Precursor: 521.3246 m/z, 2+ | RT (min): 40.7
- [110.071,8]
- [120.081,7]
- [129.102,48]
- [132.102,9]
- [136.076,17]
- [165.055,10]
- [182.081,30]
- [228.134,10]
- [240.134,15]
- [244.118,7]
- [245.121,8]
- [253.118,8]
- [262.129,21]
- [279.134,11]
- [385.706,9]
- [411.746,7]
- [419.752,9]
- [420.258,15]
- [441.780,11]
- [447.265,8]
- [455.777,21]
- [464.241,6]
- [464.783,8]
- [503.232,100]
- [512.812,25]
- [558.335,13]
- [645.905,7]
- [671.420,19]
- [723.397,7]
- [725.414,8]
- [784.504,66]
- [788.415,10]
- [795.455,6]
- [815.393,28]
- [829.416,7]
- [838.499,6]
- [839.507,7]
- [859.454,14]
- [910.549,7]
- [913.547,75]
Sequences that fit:
1) KELIRQAAL [confident]
Modified residues: none
Molecular formula: C46H84N14O13
Monoisotopic mass: 1040.6342 Da
Mass error: +0.4 ppm
Share of listed intensity explained: 41%
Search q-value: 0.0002
Protein match: Nuclear factor NF-kappa-B p105 subunit (NFKB1, P19838)
Residues: 193-201
Observed mass: 1040.635 Da
Residues the ladder does not order: R5-A7
Peak labels:
132.102: y1
240.134: b2-H2O
411.746: b7-NH3++
420.258: b7++
447.265: b8-NH3++
455.777: b8++
512.812: precursor-NH3++
558.335: y5
671.420: y6
784.504: y7
839.507: b7
910.549: b8
913.547: y8

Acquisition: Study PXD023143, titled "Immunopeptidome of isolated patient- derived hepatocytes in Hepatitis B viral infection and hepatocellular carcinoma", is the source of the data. This sample is of Homo sapiens origin. Conditions of this sample: extract: HLA-I bound peptides (immunoprecipitation). The peptides under study were measured in the absence of a protease digestion step. MS/MS on Orbitrap Fusion Lumos, fragmentation by HCD.